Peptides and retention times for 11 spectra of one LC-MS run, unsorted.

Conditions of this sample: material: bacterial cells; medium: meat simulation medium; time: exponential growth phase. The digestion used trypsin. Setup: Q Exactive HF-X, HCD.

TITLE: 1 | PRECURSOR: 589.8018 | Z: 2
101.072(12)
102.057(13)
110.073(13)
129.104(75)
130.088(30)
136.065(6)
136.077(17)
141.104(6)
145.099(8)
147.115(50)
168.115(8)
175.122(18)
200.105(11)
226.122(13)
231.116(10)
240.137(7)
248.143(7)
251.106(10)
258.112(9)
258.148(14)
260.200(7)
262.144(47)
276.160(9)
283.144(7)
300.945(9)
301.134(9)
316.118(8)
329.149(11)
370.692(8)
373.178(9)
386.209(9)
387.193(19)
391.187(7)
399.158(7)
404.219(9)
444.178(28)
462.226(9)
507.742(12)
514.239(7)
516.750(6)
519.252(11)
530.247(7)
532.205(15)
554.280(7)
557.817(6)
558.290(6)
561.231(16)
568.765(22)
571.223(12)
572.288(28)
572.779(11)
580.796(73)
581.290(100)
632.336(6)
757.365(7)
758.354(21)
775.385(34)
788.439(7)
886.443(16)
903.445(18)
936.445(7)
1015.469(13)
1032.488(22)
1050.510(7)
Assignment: QFDRLDQEK - confident, 99%
Fragment matches: 101.07 [a1]; 102.06 [imm(E)]; 129.10 [y1-H2O]; 130.09 [y1-NH3]; 147.12 [y1]; 248.14 [a2]; 258.11 [internal QE]; 258.15 [y2-H2O]; 276.16 [y2]; 386.21 [y3-H2O]; 387.19 [y3-NH3]; 404.22 [y3]; 507.74 [b8-H2O²⁺]; 516.75 [b8²⁺]; 519.25 [y4]; 530.25 [b4-NH3]; 580.80 [p-H2O²⁺]; 581.29 [p-NH3²⁺]; 632.34 [y5]; 758.35 [b6-NH3]; 775.39 [b6]; 788.44 [y6]; 886.44 [y7-NH3]; 903.45 [b7]; 1015.47 [b8-NH3]; 1032.49 [b8]
Retention time: 29.3 min

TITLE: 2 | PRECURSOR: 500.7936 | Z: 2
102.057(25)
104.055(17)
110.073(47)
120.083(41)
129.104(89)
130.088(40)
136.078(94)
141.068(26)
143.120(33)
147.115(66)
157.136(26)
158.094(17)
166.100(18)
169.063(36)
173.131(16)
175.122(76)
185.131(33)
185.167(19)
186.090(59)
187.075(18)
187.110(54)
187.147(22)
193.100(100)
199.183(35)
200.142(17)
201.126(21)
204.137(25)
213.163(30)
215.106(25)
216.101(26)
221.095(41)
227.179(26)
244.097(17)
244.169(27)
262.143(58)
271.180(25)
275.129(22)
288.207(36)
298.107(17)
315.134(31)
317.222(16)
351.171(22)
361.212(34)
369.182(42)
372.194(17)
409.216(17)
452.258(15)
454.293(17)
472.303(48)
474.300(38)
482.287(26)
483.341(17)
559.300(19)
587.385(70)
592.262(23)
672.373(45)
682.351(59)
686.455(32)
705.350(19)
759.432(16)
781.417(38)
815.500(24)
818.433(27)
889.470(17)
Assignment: ANEVILVDK - confident, 99%
Fragment matches: 102.06 [imm(E)]; 129.10 [y1-H2O]; 130.09 [y1-NH3]; 147.12 [y1]; 158.09 [a2]; 169.06 [b2-NH3]; 186.09 [b2]; 262.14 [y2]; 298.11 [b3-NH3]; 315.13 [b3]; 361.21 [y3]; 474.30 [y4]; 587.39 [y5]; 686.46 [y6]; 815.50 [y7]
Retention time: 39.4 min

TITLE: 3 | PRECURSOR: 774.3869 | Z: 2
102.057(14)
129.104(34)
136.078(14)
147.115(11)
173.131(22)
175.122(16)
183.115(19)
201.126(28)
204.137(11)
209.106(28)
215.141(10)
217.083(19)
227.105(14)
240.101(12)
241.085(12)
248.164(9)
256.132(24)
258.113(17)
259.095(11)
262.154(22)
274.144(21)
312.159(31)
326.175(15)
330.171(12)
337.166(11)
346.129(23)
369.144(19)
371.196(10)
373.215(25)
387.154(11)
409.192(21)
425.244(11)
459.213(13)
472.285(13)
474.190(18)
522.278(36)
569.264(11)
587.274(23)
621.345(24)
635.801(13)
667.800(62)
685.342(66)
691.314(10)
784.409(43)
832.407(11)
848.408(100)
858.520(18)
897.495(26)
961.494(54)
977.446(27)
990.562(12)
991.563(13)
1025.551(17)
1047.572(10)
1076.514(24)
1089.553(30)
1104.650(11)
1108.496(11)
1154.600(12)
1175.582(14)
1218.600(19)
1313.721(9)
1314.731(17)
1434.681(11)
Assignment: ISEEQLYYLM(ox)SR - confident, 99%
Fragment matches: 102.06 [imm(E)]; 136.08 [imm(Y)]; 173.13 [a2]; 175.12 [y1]; 183.12 [b2-H2O]; 201.13 [b2]; 262.15 [y2]; 312.16 [b3-H2O]; 330.17 [b3]; 346.13 [internal SEE]; 369.14 [internal EEQ-H2O]; 371.20 [internal EQL]; 387.15 [internal EEQ]; 409.19 [y3]; 459.21 [b4]; 474.19 [internal SEEQ]; 522.28 [y4]; 569.26 [b5-H2O]; 587.27 [b5]; 621.35 [y5-CH4SO]; 685.34 [y5]; 784.41 [y6-CH4SO]; 848.41 [y6]; 897.50 [y7-CH4SO]; 961.49 [y7]; 1025.55 [y8-CH4SO]; 1089.55 [y8]; 1154.60 [y9-CH4SO]; 1218.60 [y9]; 1434.68 [y11]
Likely co-fragmented peptide: SSVVVVGTQWGDEGK/2 at m/z 774.40, with 147.12 [y1]; 204.14 [y2]; 274.14 [b3]; 373.22 [b4]; 472.29 [b5]; 691.31 [y6]; 977.45 [y9]; 1076.51 [y10]; 1175.58 [y11]
Retention time: 46.6 min

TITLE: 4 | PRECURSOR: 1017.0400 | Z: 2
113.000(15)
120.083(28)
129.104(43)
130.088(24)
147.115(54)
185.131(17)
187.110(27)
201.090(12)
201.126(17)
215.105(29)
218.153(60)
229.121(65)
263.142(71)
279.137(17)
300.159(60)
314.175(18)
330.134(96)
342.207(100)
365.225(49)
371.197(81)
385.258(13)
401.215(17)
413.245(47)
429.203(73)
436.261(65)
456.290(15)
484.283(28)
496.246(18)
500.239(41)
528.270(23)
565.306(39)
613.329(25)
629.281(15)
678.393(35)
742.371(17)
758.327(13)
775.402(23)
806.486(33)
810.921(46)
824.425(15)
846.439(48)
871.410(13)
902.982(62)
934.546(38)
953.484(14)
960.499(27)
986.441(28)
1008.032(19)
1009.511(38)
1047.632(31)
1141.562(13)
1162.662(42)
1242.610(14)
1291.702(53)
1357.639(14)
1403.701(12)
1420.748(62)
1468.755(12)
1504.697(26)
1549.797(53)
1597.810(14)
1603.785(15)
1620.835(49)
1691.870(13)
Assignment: IDLAAEEEDIQKLEAFAK - confident, 99%
Fragment matches: 120.08 [imm(F)]; 129.10 [y1-H2O]; 130.09 [y1-NH3]; 147.12 [y1]; 185.13 [internal LA]; 201.09 [internal AE]; 201.13 [a2]; 218.15 [y2]; 229.12 [b2]; 300.16 [internal DLA]; 314.18 [internal LEA]; 342.21 [b3]; 365.23 [y3]; 371.20 [internal DLAA]; 413.25 [b4]; 436.26 [y4]; 456.29 [a5]; 484.28 [b5]; 565.31 [y5]; 613.33 [b6]; 678.39 [y6]; 742.37 [b7]; 775.40 [y13²⁺]; 806.49 [y7]; 810.92 [y14²⁺]; 846.44 [y15²⁺]; 871.41 [b8]; 902.98 [y16²⁺]; 934.55 [y8]; 960.50 [y17²⁺]; 986.44 [b9]; 1008.03 [p-H2O²⁺]; 1047.63 [y9]; 1162.66 [y10]; 1291.70 [y11]; 1420.75 [y12]; 1549.80 [y13]; 1597.81 [b14]; 1620.84 [y14]; 1691.87 [y15]
Likely co-fragmented peptide: DVDVVFDTMGGASQIDSFK/2 at m/z 1015.98, with 215.11 [b2]; 330.13 [b3]; 429.20 [b4]; 496.25 [y4]; 528.27 [b5]; 824.43 [y7]; 1009.51 [y10]
Retention time: 59.1 min

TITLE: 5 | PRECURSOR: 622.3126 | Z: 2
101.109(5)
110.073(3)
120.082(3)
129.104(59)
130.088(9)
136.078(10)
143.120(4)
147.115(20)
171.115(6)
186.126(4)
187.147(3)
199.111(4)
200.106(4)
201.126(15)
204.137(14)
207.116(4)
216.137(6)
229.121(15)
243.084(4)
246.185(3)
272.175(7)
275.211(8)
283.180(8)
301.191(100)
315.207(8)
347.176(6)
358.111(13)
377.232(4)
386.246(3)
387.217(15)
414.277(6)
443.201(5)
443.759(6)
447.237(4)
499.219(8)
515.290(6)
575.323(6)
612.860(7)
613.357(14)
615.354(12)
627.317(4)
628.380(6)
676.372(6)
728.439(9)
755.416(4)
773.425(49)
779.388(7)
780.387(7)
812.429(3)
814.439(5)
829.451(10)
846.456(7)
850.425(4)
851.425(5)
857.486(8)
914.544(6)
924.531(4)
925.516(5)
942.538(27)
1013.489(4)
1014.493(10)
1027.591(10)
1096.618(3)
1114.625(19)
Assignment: (pyro)-QMDLPTGQDKK - confident, 99%
Fragment matches: 101.11 [imm(K)]; 129.10 [y1-H2O]; 130.09 [y1-NH3]; 147.12 [y1]; 243.08 [b2]; 275.21 [y2]; 358.11 [b3]; 387.22 [y7²⁺]; 443.76 [y8²⁺]; 499.22 [internal PTGQD]; 575.32 [y5]; 627.32 [internal PTGQDK]; 676.37 [y6]; 755.42 [y7-H2O]; 773.43 [y7]
Likely co-fragmented peptide: KSGLEISNLPGK/2 at m/z 621.87, with 204.14 [y2]; 216.14 [b2]; 301.19 [y3]; 386.25 [b4]; 414.28 [y4]; 515.29 [b5]; 615.35 [y6]; 728.44 [y7]; 829.45 [b8]; 857.49 [y8]; 942.54 [b9]; 1027.59 [y10]; 1096.62 [b11]; 1114.63 [y11]
Retention time: 38.2 min

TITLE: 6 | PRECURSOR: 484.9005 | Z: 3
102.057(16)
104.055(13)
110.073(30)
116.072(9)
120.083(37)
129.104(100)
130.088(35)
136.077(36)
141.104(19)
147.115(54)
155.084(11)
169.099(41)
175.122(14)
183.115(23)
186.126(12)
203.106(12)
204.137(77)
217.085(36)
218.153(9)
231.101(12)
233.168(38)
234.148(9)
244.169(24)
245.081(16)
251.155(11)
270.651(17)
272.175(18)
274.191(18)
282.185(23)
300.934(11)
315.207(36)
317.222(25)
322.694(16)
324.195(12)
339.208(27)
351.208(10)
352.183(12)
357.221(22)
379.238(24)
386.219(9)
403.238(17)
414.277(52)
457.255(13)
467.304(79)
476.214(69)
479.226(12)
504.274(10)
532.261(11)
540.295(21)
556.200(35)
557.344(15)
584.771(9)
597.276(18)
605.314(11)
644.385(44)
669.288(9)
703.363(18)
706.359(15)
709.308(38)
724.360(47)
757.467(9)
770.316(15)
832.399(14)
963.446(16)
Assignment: KMTEMEYHEVR - confident, 99%
Fragment matches: 102.06 [imm(E)]; 104.06 [imm(M)]; 110.07 [imm(H)]; 136.08 [imm(Y)]; 175.12 [y1]; 270.65 [y4²⁺]; 274.19 [y2]; 352.18 [y5²⁺]; 403.24 [y3]; 479.23 [p-NH3³⁺]; 540.30 [y4]; 597.28 [y9²⁺]; 703.36 [y5]; 832.40 [y6]; 963.45 [y7]
Retention time: 29.3 min

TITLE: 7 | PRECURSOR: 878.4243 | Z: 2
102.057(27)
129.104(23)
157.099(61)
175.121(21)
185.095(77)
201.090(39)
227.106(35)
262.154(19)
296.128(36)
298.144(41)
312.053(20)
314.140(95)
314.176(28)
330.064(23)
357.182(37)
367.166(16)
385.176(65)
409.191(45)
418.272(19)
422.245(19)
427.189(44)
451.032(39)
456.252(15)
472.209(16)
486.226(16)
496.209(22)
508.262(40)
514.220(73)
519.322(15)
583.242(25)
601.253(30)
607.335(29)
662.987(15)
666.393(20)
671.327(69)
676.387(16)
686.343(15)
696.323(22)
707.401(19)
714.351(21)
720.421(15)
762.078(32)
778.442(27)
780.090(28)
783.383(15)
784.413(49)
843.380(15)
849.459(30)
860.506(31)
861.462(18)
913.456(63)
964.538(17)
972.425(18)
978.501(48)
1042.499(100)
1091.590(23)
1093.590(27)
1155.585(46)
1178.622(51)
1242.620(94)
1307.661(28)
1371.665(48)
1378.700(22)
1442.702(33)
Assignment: SPEAESLEELYVM(ox)SR - confident, 99%
Fragment matches: 102.06 [imm(E)]; 157.10 [a2]; 175.12 [y1]; 185.10 [b2]; 201.09 [internal EA]; 227.11 [internal PE]; 262.15 [y2]; 296.13 [b3-H2O]; 298.14 [internal PEA]; 314.14 [b3]; 357.18 [a4]; 367.17 [b4-H2O]; 385.18 [b4]; 409.19 [y3]; 427.19 [internal PEAE]; 486.23 [a5]; 496.21 [b5-H2O]; 508.26 [y4]; 514.22 [b5]; 583.24 [b6-H2O]; 601.25 [b6]; 671.33 [y5]; 696.32 [b7-H2O]; 784.41 [y6]; 843.38 [b8]; 849.46 [y7-CH4SO]; 913.46 [y7]; 972.43 [b9]; 978.50 [y8-CH4SO]; 1042.50 [y8]; 1091.59 [y9-CH4SO]; 1155.59 [y9]; 1178.62 [y10-CH4SO]; 1242.62 [y10]; 1307.66 [y11-CH4SO]; 1371.67 [y11]; 1378.70 [y12-CH4SO]; 1442.70 [y12]
Retention time: 51.0 min

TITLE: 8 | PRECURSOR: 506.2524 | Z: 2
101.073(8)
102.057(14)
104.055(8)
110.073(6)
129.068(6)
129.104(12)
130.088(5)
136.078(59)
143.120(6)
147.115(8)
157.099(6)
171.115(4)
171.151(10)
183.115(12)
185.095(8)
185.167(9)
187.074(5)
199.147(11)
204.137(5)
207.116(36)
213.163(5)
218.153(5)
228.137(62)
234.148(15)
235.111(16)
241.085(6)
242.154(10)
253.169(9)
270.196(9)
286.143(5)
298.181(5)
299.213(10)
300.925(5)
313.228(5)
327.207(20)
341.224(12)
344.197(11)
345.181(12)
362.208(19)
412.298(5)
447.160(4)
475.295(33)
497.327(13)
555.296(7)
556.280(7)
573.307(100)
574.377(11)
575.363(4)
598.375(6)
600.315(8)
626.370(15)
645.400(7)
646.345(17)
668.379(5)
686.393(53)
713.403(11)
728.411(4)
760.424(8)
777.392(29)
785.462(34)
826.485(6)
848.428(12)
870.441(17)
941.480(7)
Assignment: YAMGEEIAK - confident, 99%
Fragment matches: 102.06 [imm(E)]; 104.06 [imm(M)]; 129.10 [y1-H2O]; 130.09 [y1-NH3]; 136.08 [imm(Y)]; 147.12 [y1]; 207.12 [a2]; 218.15 [y2]; 235.11 [b2]; 313.23 [y3-H2O]; 447.16 [internal MGEE]; 646.35 [y6]; 777.39 [y7]; 848.43 [y8]
Likely co-fragmented peptide: LRVQEEDAVIQSK/3 at m/z 505.62, with 234.15 [y2]; 270.20 [b2]; 362.21 [y3]; 475.30 [y4]; 497.33 [b4]; 626.37 [b5]; 645.40 [y6]; 760.42 [y7]; 870.44 [b7]; 941.48 [b8]
Retention time: 35.5 min

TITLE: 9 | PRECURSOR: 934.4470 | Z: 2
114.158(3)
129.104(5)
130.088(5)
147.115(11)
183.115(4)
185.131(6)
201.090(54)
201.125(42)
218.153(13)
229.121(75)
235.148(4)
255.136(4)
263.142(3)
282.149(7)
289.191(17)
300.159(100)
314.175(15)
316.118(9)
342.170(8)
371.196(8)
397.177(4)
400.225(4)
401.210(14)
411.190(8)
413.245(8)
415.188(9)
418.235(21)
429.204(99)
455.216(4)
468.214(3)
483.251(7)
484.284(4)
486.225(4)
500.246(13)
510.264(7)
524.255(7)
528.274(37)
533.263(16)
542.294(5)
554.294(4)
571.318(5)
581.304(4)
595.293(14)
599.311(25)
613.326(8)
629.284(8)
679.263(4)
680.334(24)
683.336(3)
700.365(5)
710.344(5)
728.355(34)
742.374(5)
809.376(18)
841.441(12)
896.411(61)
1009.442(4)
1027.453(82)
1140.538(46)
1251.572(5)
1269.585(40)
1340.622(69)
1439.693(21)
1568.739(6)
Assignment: DLAEVAEIMSEFDEAAK - confident, 99%
Fragment matches: 129.10 [y1-H2O]; 130.09 [y1-NH3]; 147.12 [y1]; 185.13 [internal LA]; 201.09 [internal AE]; 201.13 [a2]; 218.15 [y2]; 229.12 [b2]; 282.15 [b3-H2O]; 289.19 [y3]; 300.16 [b3]; 314.18 [internal LAE]; 316.12 [internal DEA]; 371.20 [internal AEVA]; 400.23 [y4-H2O]; 401.21 [y4-NH3]; 411.19 [b4-H2O]; 413.25 [internal LAEV]; 418.24 [y4]; 429.20 [b4]; 510.26 [b5-H2O]; 528.27 [b5]; 533.26 [y5]; 571.32 [a6]; 581.30 [b6-H2O]; 599.31 [b6]; 680.33 [y6]; 700.37 [a7]; 710.34 [b7-H2O]; 728.36 [b7]; 809.38 [y7]; 841.44 [b8]; 896.41 [y8]; 1009.44 [y9-H2O]; 1027.45 [y9]; 1140.54 [y10]; 1251.57 [y11-H2O]; 1269.59 [y11]; 1340.62 [y12]; 1439.69 [y13]; 1568.74 [y14]
Retention time: 69.2 min

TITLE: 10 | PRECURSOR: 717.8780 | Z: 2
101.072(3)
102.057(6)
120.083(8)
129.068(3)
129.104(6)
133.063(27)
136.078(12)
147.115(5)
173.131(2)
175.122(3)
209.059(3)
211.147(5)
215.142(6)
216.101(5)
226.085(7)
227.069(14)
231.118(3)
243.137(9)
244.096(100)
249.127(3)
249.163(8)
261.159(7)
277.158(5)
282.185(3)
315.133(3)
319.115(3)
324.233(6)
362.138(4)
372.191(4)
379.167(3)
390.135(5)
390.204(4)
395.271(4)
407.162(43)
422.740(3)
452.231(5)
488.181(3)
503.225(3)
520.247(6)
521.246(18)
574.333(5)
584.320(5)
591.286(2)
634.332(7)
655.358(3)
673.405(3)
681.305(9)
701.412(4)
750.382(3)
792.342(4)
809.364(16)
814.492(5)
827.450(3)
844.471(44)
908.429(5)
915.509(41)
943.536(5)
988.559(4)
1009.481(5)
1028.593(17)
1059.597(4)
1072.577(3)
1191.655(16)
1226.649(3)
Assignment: DQYIAPLIMENK - confident, 99%
Fragment matches: 101.07 [imm(Q)]; 102.06 [imm(E)]; 129.10 [y1-H2O]; 136.08 [imm(Y)]; 147.12 [y1]; 211.15 [internal PL]; 216.10 [a2]; 226.09 [b2-H2O]; 227.07 [b2-NH3]; 244.10 [b2]; 249.16 [internal YI-CO]; 261.16 [y2]; 277.16 [internal YI]; 282.19 [internal IAP]; 324.23 [internal PLI]; 372.19 [y3-H2O]; 379.17 [a3]; 390.14 [b3-NH3]; 390.20 [y3]; 395.27 [internal IAPL]; 407.16 [b3]; 422.74 [y7²⁺]; 503.23 [b4-NH3]; 520.25 [b4]; 521.25 [y4]; 584.32 [internal PLIME]; 591.29 [b5]; 634.33 [y5]; 827.45 [y7-NH3]; 844.47 [y7]; 915.51 [y8]; 1028.59 [y9]; 1191.66 [y10]
Likely co-fragmented peptide: KPYVVNIEEATVQNDNYR/3 at m/z 718.04, with 175.12 [y1]; 452.23 [y3]; 681.31 [y5]; 701.41 [b6]; 809.36 [y6]; 814.49 [b7]; 908.43 [y7]; 943.54 [b8]; 1009.48 [y8]; 1072.58 [b9]
Retention time: 53.0 min

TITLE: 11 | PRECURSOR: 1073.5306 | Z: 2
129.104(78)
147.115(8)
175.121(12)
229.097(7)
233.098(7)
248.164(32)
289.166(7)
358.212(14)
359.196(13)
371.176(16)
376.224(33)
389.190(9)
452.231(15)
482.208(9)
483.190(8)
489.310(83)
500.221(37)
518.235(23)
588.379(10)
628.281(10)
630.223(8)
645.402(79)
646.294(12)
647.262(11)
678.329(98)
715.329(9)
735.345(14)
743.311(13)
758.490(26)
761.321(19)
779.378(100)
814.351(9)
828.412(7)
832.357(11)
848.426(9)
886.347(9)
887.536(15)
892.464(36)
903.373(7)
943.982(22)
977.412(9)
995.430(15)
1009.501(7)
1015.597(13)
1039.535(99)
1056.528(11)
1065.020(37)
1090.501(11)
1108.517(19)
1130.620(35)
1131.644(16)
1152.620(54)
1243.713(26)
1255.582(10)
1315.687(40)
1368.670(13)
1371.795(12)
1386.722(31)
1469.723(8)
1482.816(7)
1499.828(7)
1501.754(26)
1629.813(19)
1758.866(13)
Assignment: AANNEM(ox)QQLDQEIGVLQTK - fairly confident, 90%
Fragment matches: 129.10 [y1-H2O]; 147.12 [y1]; 248.16 [y2]; 358.21 [y3-H2O]; 359.20 [y3-NH3]; 371.18 [b4]; 376.22 [y3]; 482.21 [b5-H2O]; 483.19 [b5-NH3]; 489.31 [y4]; 500.22 [b5]; 588.38 [y5]; 630.22 [b6-NH3]; 645.40 [y6]; 758.49 [y7]; 886.35 [b8-NH3]; 887.54 [y8]; 903.37 [b8]; 1015.60 [y9]; 1065.02 [p-NH3²⁺]; 1130.62 [y10]; 1243.71 [y11]; 1499.83 [y13]; 1758.87 [y15-NH3]
Retention time: 50.4 min